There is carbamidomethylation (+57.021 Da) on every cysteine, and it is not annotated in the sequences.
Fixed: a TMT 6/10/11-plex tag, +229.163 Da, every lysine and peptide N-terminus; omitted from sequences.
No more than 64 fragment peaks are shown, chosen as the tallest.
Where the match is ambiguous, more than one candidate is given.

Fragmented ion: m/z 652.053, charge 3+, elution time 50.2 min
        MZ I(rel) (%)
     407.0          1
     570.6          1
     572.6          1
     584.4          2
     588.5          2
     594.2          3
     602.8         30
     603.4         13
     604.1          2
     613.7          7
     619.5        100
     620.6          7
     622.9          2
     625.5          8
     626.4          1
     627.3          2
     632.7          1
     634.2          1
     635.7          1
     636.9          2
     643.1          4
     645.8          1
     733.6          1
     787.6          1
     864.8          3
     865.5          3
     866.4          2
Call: RKS[+79.9663]QEAQVLK
Chance of being right: 0.98
Chemical formula: C74[13C]12H152N20[15N]3O25P
Theoretical neutral mass: 1953.1381 Da
Intensity explained: 50%
Cleavages seen: 0 of 9
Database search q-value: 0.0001
Observed mass: 1953.137 Da
Order taken from the database: R1-K10
Peaks accounted for: [(619.5, "p-H3PO4^3")]

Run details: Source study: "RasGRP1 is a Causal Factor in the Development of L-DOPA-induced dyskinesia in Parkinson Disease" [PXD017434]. Material from Mus musculus was analysed. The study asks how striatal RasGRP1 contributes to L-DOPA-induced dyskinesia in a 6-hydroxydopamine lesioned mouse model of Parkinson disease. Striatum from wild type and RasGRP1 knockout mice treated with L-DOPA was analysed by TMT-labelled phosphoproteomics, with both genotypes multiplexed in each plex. Sample conditions: material: striatum; treatment: L-DOPA; extract: phosphopeptide enrichment (Fe-NTA). Peptides were generated by digestion with trypsin. Which instrument and fragmentation? Orbitrap Fusion and CID. Fragment tolerance: 0.5 m/z.